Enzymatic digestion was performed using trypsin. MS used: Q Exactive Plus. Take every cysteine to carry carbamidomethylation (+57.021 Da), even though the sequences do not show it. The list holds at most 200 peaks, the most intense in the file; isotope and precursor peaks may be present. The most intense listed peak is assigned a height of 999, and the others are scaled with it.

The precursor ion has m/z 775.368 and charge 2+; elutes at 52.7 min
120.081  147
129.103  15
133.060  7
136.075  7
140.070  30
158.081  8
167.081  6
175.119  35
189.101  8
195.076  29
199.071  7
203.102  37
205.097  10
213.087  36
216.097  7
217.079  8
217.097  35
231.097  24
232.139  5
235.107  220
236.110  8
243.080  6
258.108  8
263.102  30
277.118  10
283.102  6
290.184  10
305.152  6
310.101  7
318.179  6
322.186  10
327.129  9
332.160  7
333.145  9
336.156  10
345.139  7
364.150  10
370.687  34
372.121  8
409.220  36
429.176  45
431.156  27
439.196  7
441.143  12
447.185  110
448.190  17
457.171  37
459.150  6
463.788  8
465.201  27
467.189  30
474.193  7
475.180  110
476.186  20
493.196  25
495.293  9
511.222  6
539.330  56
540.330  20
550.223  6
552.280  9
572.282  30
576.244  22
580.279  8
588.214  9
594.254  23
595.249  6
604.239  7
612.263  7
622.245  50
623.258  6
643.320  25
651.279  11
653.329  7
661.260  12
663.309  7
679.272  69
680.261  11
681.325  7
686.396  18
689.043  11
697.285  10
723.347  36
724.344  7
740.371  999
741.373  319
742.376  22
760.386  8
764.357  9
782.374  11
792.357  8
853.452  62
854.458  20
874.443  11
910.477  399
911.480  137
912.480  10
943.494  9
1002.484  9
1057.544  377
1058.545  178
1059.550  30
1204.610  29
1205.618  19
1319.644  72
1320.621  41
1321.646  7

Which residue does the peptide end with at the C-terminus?
Arginine (R).

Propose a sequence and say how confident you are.
ETN(+0.98)FFGIPAYSFR
Posterior probability: 99%

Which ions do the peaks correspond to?
740.371 -> y6 | 910.477 -> y8 | 1057.544 -> y9 | 741.373 -> y6 iso1 | 235.107 -> internal AY | 1058.545 -> y9 iso1 | 120.081 -> Imm-F | 911.480 -> y8 iso1 | 475.180 -> b4-H2O | 1319.644 -> y11 | 679.272 -> b6-H2O | 853.452 -> y7 | 622.245 -> b5-H2O | 203.102 -> a2 | 723.347 -> y6-NH3 | 409.220 -> y3 | 213.087 -> b2-H2O | 175.119 -> y1 | 370.687 -> y6^2 | 263.102 -> internal N(+0.98)F | 1059.550 -> y9 iso2 | 572.282 -> y4 | 467.189 -> internal N(+0.98)FFG | 1204.610 -> y10 | 465.201 -> a4 | 493.196 -> b4 | 643.320 -> y5 | 231.097 -> b2 | 742.376 -> y6 iso2 | 476.186 -> b4-H2O iso1 | 854.458 -> y7 iso1 | 1205.618 -> y10 iso1 | 680.261 -> b6-NH3 | 322.186 -> y2 | 205.097 -> internal FG | 364.150 -> internal TN(+0.98)F | 697.285 -> b6 | 912.480 -> y8 iso2 | 792.357 -> b7-H2O | 236.110 -> internal AY iso1 | 724.344 -> y6-NH3 iso1 | 136.075 -> Imm-Y | 332.160 -> internal PAY | 318.179 -> internal FGI | 511.222 -> internal TN(+0.98)FF

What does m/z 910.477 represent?
m/z 910.477 is identified as y8, representing the last 8 residues (GIPAYSFR), charge 1+.

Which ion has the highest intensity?
m/z 740.371 is labelled y6, which refers to the last 6 residues (PAYSFR), charge 1+.